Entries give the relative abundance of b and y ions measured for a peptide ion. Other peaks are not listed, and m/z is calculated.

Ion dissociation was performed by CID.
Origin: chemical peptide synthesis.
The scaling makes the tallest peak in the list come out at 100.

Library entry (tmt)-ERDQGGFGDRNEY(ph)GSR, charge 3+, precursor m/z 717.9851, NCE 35
258.161 2 b2++
315.674 20 b3++
319.172 1 y3
346.126 2 y5++
359.213 7 b1
379.703 2 b4++
436.725 2 b6++
481.198 32 y7++
510.259 9 b7++
515.314 17 b2
538.711 2 y8++
562.202 18 y4
567.222 4 y9++
596.283 67 b9++
630.341 100 b3
640.756 5 y10++
669.267 37 y11++
674.334 35 b10++
691.245 85 y5
697.778 45 y12++
731.355 10 b11++
758.399 2 b4
761.807 13 y13++
795.877 40 b12++
805.288 6 y6
815.421 3 b5
819.321 26 y14++
872.442 2 b6
897.371 6 y15++
917.391 3 b13++
945.902 9 b14++
961.389 32 y7
989.418 9 b15++
1019.511 4 b7
1076.532 2 b8
1133.437 1 y9
1191.559 9 b9
1280.506 2 y10
1522.607 1 y13

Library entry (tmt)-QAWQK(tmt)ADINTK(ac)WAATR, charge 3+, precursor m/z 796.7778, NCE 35
347.204 1 y3
358.229 8 b1
418.241 2 y4
429.266 6 b2
550.834 10 b5++
586.353 8 b6++
604.320 6 y5
615.345 4 b3
643.867 100 b7++
644.836 13 y11++
700.409 9 b8++
743.404 5 b4
757.430 10 b9++
774.426 5 y6
807.954 5 b10++
823.465 5 y12++
875.473 5 y7
887.494 6 y13++
893.007 8 b11++
980.534 14 y14++
986.046 7 b12++
989.516 8 y8
1016.052 25 y15++
1021.565 10 b13++
1057.083 6 b14++
1102.600 39 y9
1107.607 14 b15++
1217.627 5 y10
1288.664 4 y11

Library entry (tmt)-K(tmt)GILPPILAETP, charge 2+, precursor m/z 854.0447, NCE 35
589.407 8 b7++
645.949 13 b8++
681.468 14 b9++
745.989 58 b10++
757.534 4 b3
796.513 100 b11++
837.472 5 y8
870.618 18 b4
1177.807 4 b7
1290.891 2 b8
1361.928 2 b9
1490.971 1 b10

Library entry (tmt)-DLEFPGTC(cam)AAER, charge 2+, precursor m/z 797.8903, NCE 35
345.197 39 b1
375.199 2 y3
431.198 1 y8++
446.236 3 y4
458.281 19 b2
569.253 1 y10++
587.324 96 b3
606.266 4 y5
707.314 8 y6
734.392 83 b4
764.336 10 y7
831.445 3 b5
861.388 100 y8
888.466 6 b6
989.514 6 b7
1008.457 72 y9
1137.499 23 y10
1149.545 6 b8
1220.582 6 b9
1250.583 31 y11
1291.619 6 b10
1420.662 18 b11

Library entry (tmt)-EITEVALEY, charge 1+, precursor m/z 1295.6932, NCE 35
472.297 6 b2
573.345 10 b3
702.387 52 b4
801.456 69 b5
872.493 92 b6
985.577 81 b7
1114.619 100 b8

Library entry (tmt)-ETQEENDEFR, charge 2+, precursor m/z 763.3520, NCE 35
322.187 70 y2
359.213 21 b1
451.230 64 y3
460.260 8 b2
566.257 7 y4
588.319 17 b3
680.300 28 y5
717.362 38 b4
809.342 24 y6
846.404 33 b5
938.385 9 y7
960.447 10 b6
1066.444 8 y8
1075.474 100 b7
1167.491 32 y9
1204.517 71 b8
1351.585 16 b9

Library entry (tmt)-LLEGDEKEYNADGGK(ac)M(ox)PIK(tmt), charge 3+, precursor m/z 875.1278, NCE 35
367.228 11 y4++
376.276 26 y1
452.280 2 y5++
489.360 3 y2
509.302 8 y7++
566.815 6 y8++
572.308 2 b8++
585.381 5 b3
586.413 100 y3
602.334 4 y9++
642.402 1 b4
653.840 2 b9++
659.355 5 y10++
710.862 3 b10++
733.448 25 y4
740.887 3 y11++
746.380 6 b11++
757.429 3 b5
803.894 11 b12++
805.408 5 y12++
832.404 21 b13++
860.915 5 b14++
886.472 1 b6
903.553 4 y5
933.977 2 y14++
945.968 20 b15++
960.575 4 y6
1014.567 3 b7
1017.596 12 y7
1020.001 44 y16++
1068.012 2 b17++
1084.523 2 y17++
1132.623 6 y8
1143.609 5 b8
1203.661 5 y9
1306.673 4 b9
1317.703 2 y10
1420.716 4 b10
1491.753 3 b11
1606.780 3 b12
1609.809 1 y12